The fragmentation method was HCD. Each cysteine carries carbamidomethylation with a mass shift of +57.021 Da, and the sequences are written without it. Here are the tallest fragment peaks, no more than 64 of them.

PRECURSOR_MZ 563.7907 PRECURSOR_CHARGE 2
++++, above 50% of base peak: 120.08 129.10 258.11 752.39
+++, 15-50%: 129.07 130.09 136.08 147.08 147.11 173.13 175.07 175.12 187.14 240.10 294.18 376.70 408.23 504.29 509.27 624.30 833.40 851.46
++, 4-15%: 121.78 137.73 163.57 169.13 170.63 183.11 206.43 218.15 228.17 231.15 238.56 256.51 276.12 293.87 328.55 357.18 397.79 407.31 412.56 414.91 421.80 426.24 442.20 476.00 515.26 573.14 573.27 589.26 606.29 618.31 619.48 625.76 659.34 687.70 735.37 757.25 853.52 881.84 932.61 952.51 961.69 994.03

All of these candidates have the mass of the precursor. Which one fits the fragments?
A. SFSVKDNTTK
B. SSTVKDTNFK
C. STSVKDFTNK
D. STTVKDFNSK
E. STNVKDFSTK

Chosen: B (SSTVKDTNFK). How many b and y ions does each candidate match? 1 for A, 14 for B, 9 for C, 1 for D and 1 for E.

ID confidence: secure, 99%
Peaks accounted for: 129.10 (y1-H2O) | 752.39 (y6) | 258.11 (b3-H2O) | 120.08 (Imm-F) | 624.30 (y5) | 147.11 (y1) | 851.46 (y7) | 294.18 (y2) | 130.09 (y1-NH3) | 509.27 (y4) | 175.07 (b2) | 147.08 (a2) | 376.70 (y6(2+)) | 833.40 (b8) | 408.23 (y3) | 952.51 (y8) | 276.12 (b3) | 357.18 (b4-H2O) | 606.29 (y5-H2O) | 426.24 (y7(2+)) | 618.31 (b6) | 228.17 (internal VK) | 735.37 (y6-NH3)